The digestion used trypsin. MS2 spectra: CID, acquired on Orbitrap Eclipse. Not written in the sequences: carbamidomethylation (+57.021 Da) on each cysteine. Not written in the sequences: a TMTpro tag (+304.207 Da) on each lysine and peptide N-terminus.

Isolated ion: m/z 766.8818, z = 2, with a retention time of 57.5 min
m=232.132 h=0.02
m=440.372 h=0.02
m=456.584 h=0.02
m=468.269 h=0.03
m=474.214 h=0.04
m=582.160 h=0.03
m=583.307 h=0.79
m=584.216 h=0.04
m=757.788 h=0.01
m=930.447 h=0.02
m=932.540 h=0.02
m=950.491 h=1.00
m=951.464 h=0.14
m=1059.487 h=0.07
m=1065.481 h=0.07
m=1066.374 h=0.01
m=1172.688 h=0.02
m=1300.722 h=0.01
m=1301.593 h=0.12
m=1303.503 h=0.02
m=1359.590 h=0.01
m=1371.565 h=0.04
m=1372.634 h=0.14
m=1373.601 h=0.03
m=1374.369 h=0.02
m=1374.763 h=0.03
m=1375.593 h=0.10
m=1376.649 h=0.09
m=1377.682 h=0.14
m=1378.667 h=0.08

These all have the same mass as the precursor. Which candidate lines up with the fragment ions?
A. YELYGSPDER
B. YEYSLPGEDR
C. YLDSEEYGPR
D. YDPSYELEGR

YDPSYELEGR, option D.

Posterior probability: 0.99
Peak labels:
- 232.132: y2
- 468.269: b1
- 583.307: b2
- 930.447: b5
- 950.491: y8
- 1059.487: b6
- 1065.481: y9
- 1301.593: b8